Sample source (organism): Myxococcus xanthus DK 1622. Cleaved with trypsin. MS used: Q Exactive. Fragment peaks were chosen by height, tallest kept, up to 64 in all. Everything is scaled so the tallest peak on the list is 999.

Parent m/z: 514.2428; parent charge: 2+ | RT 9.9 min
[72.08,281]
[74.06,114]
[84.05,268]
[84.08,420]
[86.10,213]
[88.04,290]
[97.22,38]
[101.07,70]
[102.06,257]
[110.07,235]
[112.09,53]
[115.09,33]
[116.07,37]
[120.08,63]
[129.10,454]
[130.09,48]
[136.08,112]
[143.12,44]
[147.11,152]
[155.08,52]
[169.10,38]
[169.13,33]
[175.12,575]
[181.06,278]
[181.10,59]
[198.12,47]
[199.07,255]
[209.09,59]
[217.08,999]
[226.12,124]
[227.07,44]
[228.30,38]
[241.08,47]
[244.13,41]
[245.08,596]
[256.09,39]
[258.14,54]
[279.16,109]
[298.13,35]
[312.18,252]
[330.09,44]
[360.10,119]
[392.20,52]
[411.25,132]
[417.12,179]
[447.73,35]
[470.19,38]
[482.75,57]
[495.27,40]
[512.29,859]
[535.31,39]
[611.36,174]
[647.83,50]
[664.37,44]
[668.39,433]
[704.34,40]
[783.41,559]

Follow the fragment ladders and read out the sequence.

Precursor m/z = 514.2428, charge = 2+, neutral mass = 1026.471 Da.

y ladder, read from the C-terminal end, beginning with water plus a proton (19.018):
y1 175.12: +156.10 = R
y2 312.18: +137.06 = H
y3 411.25: +99.07 = V
y4 512.29: +101.04 = T
y5 611.36: +99.07 = V
y6 668.39: +57.03 = G
y7 783.41: +115.02 = D
Subtract the last y ion from the whole peptide (MH+): 244.07 = a gap (could be D + E, or M(+15.99) + P, in either order)

b-ion series, N-terminus onward, starting at 1.007 (a proton):
b2 245.08: +244.07 = a gap (could be D + E, or M(+15.99) + P, in either order)
b3 360.10: +115.02 = D
b4 417.12: +57.02 = G

Reading, N- to C-terminus: (244.07 Da)DGVTVHR (unresolved stretches are given as masses).

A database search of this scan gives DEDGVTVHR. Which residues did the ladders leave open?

Gap 244.07 -> DE (244.070)
Peptide mass: 1026.473 Da (calculated).

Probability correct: 99%
Peak assignments: 72.08 imm V, 74.06 imm T, 84.05 imm E-H2O, 88.04 a1, 102.06 imm E, 110.07 imm H, 112.09 imm R-NH3, 175.12 y1, 217.08 a2, 227.07 b2-H2O, 245.08 b2, 258.14 internal GVT, 312.18 y2, 360.10 b3, 392.20 y7²⁺, 411.25 y3, 417.12 b4, 447.73 y8-H2O²⁺, 495.27 y4-NH3, 512.29 y4, 611.36 y5, 668.39 y6, 783.41 y7